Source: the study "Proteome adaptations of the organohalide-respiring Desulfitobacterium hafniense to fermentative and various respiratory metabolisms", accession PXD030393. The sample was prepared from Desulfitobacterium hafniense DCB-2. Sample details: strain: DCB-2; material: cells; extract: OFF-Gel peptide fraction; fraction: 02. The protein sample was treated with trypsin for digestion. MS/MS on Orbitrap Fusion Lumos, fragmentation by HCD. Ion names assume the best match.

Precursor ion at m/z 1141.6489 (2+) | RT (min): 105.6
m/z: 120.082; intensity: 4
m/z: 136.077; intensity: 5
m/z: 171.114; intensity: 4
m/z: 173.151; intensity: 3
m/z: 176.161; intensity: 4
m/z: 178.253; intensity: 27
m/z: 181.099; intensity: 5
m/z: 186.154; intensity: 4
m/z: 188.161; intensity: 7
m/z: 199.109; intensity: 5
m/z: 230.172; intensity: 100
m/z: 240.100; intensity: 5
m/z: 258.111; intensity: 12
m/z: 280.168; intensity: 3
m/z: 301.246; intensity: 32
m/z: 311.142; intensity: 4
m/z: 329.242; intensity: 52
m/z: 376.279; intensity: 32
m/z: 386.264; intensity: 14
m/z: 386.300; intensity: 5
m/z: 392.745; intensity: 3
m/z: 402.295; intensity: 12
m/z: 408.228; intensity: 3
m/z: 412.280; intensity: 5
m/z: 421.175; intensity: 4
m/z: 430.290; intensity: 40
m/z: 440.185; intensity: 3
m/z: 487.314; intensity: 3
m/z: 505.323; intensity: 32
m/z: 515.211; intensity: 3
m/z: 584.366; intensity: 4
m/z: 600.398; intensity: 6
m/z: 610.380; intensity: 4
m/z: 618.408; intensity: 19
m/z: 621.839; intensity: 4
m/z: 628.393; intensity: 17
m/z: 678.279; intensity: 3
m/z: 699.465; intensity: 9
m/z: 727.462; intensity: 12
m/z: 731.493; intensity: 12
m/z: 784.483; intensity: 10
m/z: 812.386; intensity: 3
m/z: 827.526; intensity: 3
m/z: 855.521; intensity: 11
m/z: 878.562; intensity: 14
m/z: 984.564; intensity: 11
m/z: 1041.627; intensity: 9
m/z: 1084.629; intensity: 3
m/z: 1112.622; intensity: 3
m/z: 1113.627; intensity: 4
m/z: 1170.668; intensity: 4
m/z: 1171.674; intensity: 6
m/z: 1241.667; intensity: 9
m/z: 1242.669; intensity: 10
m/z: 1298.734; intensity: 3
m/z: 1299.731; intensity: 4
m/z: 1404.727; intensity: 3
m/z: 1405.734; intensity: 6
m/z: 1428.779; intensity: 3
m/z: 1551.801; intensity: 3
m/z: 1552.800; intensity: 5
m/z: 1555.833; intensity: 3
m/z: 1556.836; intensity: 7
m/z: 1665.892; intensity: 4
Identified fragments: 376.28 = y1 +K[+229.1629]; 505.32 = y2 +E; 618.41 = y3 +I; 731.49 = y4 +L; 878.56 = y5 +F; 1041.63 = y6 +Y; 1170.67 = y7 +E; 1298.73 = y8 +Q; 1555.83 = y11 +GAE; 329.24 = b1 +[+229.1629]-V; 430.29 = b2 +T; 628.39 = b4 +PT; 727.46 = b5 +V; 784.48 = b6 +G; 855.52 = b7 +A; 984.56 = b8 +E; 1112.62 = b9 +Q; 1241.67 = b10 +E; 1404.73 = b11 +Y; 1551.80 = b12 +F; 487.31 = y2-H2O; 600.40 = y3-H2O; 412.28 = b2-H2O; 610.38 = b4-H2O; 301.25 = a1; 402.30 = a2; 699.47 = a5; 827.53 = a7; 1084.63 = a9; 171.11 = int TP-CO; 181.10 = int TP-H2O; 199.11 = int TP; 240.10 = int EQ-H2O; 258.11 = int EQ; 311.14 = int YF; 421.18 = int QEY; 440.19 = int EYF; 120.08 = F immonium; 136.08 = Y immonium; 230.17 = intact tag; 1113.63 = b9 iso1; 1171.67 = y7 iso1; 1242.67 = b10 iso1; 1299.73 = y8 iso1; 1552.80 = b12 iso1
Putative peptide: [+229.1629]-VTPTVGAEQEYFLIEK[+229.1629]
Reliability: 0.99
Chemical formula: C100[13C]8H170N20[15N]2O31 | Calculated mass: 2281.2611 Da | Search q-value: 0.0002 | Protein: Glutamine synthetase catalytic region (Dhaf_1327, B8G265)